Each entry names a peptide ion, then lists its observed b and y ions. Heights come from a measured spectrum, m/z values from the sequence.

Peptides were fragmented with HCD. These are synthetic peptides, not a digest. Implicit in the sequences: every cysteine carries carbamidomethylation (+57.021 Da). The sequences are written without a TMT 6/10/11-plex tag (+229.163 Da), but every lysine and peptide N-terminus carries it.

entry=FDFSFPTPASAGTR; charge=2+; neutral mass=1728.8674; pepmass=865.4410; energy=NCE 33
n,Ion m/z,Relative intensity,Ion
1,175.119,21,y1
2,276.167,2,y2
3,333.188,5,y3
4,377.239,28,b1
5,404.225,6,y4
6,491.257,9,y5
7,492.266,100,b2
8,562.294,1,y6
9,639.334,19,b3
10,659.347,15,y7
11,726.366,31,b4
12,760.395,4,y8
13,857.448,52,y9
14,873.434,38,b5
15,970.487,2,b6
16,1004.516,12,y10
17,1071.535,13,b7
18,1091.548,14,y11
19,1238.616,27,y12
20,1239.625,13,b9
21,1326.657,1,b10
22,1353.643,10,y13
23,1397.694,1,b11
24,1555.763,1,b13

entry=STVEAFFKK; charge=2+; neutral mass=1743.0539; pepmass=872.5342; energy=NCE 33
n,Ion m/z,Relative intensity,Ion
1,317.202,50,b1
2,376.276,48,y1
3,418.250,58,b2
4,514.339,12,y4^2
5,517.318,69,b3
6,549.857,43,y5^2
7,614.379,17,y6^2
8,646.361,100,b4
9,663.913,10,y7^2
10,684.900,32,b8^2
11,714.437,27,y8^2
12,717.398,60,b5
13,733.534,52,y2
14,864.466,56,b6
15,880.602,45,y3
16,1011.535,28,b7
17,1027.670,46,y4
18,1098.708,60,y5
19,1227.750,63,y6
20,1326.819,24,y7
21,1368.793,24,b8
22,1427.866,31,y8

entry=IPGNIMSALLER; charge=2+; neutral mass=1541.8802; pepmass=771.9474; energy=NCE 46
n,Ion m/z,Relative intensity,Ion
1,175.119,100,y1
2,304.162,13,y2
3,343.254,79,b1
4,417.246,8,y3
5,497.328,5,b3
6,530.330,11,y4
7,601.367,8,y5
8,611.371,49,b4
9,688.399,13,y6
10,724.456,23,b5
11,819.439,18,y7
12,855.496,5,b6
13,932.523,7,y8
14,942.528,11,b7
15,1013.565,5,b8
16,1046.566,3,y9
17,1103.588,8,y10
18,1200.641,52,y11

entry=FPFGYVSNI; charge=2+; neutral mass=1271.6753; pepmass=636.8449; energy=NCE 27
n,Ion m/z,Relative intensity,Ion
1,132.102,3,y1
2,246.145,22,y2
3,333.177,21,y3
4,377.239,9,b1
5,621.360,9,b3
6,678.381,36,b4
7,841.445,100,b5
8,940.513,52,b6
9,1027.545,31,b7
10,1141.588,7,b8

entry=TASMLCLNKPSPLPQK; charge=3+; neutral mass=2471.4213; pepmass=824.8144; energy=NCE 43
n,Ion m/z,Relative intensity,Ion
1,301.197,5,y3^2
2,331.218,21,b1
3,376.276,40,y1
4,402.255,13,b2
5,489.287,25,b3
6,504.334,9,y2
7,601.387,100,y3
8,620.328,31,b4
9,714.471,4,y4
10,733.412,24,b5
11,739.417,17,b9^2
12,811.524,26,y5
13,831.460,5,b11^2
14,893.442,17,b6
15,898.556,7,y6
16,995.609,20,y7
17,1006.526,8,b7
18,1120.569,13,b8

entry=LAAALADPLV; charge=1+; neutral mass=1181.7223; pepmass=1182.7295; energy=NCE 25
n,Ion m/z,Relative intensity,Ion
1,328.223,2,y3
2,343.254,4,b1
3,414.291,6,b2
4,485.328,6,b3
5,556.366,12,b4
6,669.450,18,b5
7,740.487,21,b6
8,855.514,100,b7
9,952.567,2,b8
10,1065.651,15,b9